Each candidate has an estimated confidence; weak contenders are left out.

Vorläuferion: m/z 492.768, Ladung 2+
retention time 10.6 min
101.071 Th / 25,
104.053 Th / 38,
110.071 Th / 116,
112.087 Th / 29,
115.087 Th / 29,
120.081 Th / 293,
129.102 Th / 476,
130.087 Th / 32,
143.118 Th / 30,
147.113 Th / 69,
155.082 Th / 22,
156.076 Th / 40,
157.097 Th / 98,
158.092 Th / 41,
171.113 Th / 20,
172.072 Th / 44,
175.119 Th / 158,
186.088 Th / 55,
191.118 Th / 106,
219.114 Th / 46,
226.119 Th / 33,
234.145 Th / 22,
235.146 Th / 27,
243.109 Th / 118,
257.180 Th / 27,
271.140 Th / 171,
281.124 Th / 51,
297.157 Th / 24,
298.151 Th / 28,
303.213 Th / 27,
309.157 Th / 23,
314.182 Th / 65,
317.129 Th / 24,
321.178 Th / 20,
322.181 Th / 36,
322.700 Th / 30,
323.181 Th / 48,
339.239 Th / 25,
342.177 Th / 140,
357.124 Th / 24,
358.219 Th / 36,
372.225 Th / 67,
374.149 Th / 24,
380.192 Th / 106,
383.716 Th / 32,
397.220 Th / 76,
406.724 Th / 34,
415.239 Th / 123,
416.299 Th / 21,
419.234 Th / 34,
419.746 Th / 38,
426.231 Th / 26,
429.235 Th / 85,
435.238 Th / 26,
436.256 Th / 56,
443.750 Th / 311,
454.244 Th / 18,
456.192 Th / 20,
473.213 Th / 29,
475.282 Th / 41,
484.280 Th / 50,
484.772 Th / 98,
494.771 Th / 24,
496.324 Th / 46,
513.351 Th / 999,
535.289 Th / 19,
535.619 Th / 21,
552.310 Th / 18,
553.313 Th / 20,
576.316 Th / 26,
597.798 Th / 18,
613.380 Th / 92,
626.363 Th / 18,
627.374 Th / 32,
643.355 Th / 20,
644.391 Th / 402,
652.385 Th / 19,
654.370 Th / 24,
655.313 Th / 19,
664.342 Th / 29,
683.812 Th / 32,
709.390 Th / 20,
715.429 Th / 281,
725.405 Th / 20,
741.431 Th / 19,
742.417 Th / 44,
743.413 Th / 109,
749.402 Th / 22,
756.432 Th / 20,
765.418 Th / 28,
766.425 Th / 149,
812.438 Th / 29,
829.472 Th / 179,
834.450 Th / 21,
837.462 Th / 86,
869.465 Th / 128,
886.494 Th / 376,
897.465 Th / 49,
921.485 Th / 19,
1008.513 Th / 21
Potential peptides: {"FAGSGVYKR": "90%"}
Chemical formula: C45H69N13O12
Monoisotopic mass: 983.5189 Da
Share of listed intensity explained: 14%
Backbone bonds with an ion: 4 of 8
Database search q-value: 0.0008
Source protein: Two component regulator propeller domain protein (Amuc_0371, B2UN98)
Location: 634-642
Protein's organism: Akkermansia muciniphila
Measured neutral mass: 983.521 Da
What each peak is:
175.119 y1 +R
303.213 y2 +K
766.425 y7
383.716 y7^2+
837.462 y8 +A
419.234 y8^2+
219.114 b2 +FA
158.092 y1-NH3
749.402 y7-NH3
191.118 a2
112.087 imm. R-NH3
120.081 imm. F

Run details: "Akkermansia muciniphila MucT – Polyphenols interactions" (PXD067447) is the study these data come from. Derived from Akkermansia muciniphila ATCC BAA-835. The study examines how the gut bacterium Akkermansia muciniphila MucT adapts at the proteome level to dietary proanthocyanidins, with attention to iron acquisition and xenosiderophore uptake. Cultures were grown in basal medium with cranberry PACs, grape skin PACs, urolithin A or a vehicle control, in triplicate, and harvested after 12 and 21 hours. Experimental condition: strain: MucT (ATCC BAA-835); material: cells; medium: basal medium; treatment: vehicle control; time: 21 h. The protease here was trypsin. Fragmentation was carried out by HCD, with Orbitrap Exploris 480 as the instrument.